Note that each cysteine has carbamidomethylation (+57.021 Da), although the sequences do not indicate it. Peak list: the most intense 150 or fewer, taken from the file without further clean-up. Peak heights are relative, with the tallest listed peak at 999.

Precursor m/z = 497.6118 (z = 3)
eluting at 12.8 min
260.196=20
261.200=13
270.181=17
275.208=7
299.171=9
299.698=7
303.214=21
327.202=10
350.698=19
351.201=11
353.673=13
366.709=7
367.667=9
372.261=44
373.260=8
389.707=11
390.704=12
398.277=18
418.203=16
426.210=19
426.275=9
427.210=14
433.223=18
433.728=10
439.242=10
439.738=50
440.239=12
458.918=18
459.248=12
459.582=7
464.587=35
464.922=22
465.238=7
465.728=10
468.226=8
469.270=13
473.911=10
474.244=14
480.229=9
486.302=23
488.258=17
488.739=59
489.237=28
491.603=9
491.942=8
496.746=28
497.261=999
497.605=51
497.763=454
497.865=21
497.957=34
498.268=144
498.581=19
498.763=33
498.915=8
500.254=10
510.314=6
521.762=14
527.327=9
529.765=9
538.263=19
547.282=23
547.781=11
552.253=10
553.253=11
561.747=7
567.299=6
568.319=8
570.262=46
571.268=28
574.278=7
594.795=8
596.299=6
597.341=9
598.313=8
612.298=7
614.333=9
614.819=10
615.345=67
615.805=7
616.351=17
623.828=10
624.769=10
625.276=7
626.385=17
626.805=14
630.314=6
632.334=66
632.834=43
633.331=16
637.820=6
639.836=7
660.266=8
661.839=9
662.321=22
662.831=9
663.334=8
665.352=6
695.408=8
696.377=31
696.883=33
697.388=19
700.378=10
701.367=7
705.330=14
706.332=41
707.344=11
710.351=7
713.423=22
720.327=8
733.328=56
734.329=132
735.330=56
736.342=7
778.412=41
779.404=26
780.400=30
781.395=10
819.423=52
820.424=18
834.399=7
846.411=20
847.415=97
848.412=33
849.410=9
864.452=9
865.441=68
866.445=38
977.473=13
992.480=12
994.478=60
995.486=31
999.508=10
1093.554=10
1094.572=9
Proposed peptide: VKGLVESYENPKK, 0.99
PTMs: none
Error: -0.3 ppm
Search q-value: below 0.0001
Protein match: FHA domain/tetratricopeptide repeat protein (MXAN_5591, Q1D0U3)
Protein's organism: Myxococcus xanthus
Annotated peaks: 865.44 y7, 615.35 y5, 632.33 y11^2, 994.48 y8, 488.74 y8-H2O^2, 372.26 y3, 632.83 y11^2 M+1, 778.41 y6, 866.45 y7 M+1, 464.59 y12^3, 696.88 y12^2 M+1, 696.38 y12^2, 995.49 y8 M+1, 489.24 y8-H2O^2 M+1, 486.30 y4, 547.28 y9^2, 713.42 b7, 464.92 y12^3 M+1, 697.39 y12^2 M+2, 398.28 b4, 433.22 y7^2, 616.35 y5 M+1, 270.18 int(GLV), 626.39 b6, 633.33 y11^2 M+2, 469.27 y4-NH3, 977.47 y8-NH3, 547.78 y9^2 M+1, 389.71 y6^2, 433.73 y7^2 M+1, 1093.55 y9, 623.83 y11-NH3^2, 299.17 y5-H2O^2, 597.34 y5-H2O, 491.60 precursor-H2O^3, 491.94 precursor-H2O^3 M+1, 598.31 y5-NH3, 373.26 y3 M+1, 695.41 b7-H2O, 275.21 y2

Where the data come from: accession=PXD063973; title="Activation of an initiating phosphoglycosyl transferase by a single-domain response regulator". The sample analysed here came from Myxococcus xanthus DK 1622. Conditions of this sample: strain: DK1622 background; material: cells. Protease used: trypsin. Tandem mass spectra were obtained on Orbitrap Exploris 480 by means of HCD fragmentation.